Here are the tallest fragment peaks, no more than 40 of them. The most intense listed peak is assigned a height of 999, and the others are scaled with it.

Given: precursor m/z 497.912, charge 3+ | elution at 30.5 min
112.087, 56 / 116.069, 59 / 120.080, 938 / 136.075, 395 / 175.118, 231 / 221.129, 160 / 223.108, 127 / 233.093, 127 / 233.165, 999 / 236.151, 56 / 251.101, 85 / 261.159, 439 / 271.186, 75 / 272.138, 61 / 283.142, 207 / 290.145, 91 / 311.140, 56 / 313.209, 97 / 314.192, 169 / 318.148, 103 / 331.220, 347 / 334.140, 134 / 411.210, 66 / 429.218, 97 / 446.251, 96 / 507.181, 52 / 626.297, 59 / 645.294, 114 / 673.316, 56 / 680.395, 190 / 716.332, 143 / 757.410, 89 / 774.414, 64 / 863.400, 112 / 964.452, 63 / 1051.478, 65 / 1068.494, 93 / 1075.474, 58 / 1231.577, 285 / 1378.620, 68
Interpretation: LFYSTFATDDRR
How sure: 0.99
Modifications: none
Molecular formula: C67H98N18O21
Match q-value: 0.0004
From protein: Enoyl-CoA hydratase, mitochondrial (Echs1, Q8BH95)
Position in protein: 262-273
Species: Mus musculus
Precursor neutral mass: 1490.714 Da
Order taken from the database: S4-D9
Ions assigned: 112.087 R-NH3 immonium; 120.080 F immonium; 136.075 Y immonium; 175.118 y1; 223.108 internal YS-CO; 233.093 internal YS-H2O; 233.165 a2; 251.101 internal YS; 261.159 b2; 272.138 y4-H2O 2+; 283.142 internal FY-CO; 311.140 internal FY; 313.209 y2-H2O; 314.192 y2-NH3; 331.220 y2; 429.218 y3-NH3; 446.251 y3; 645.294 y5-NH3; 716.332 y6-NH3; 863.400 y7-NH3; 964.452 y8-NH3; 1051.478 y9-NH3; 1068.494 y9; 1231.577 y10; 1378.620 y11

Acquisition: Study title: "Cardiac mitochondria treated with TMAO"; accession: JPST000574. Sampled organism(s): Mus musculus. Experimental condition: run type: fraction series; material: cardiac mitochondria; extract: SDS-PAGE in-gel tryptic digest. Protease: trypsin. Which instrument? TripleTOF 5600.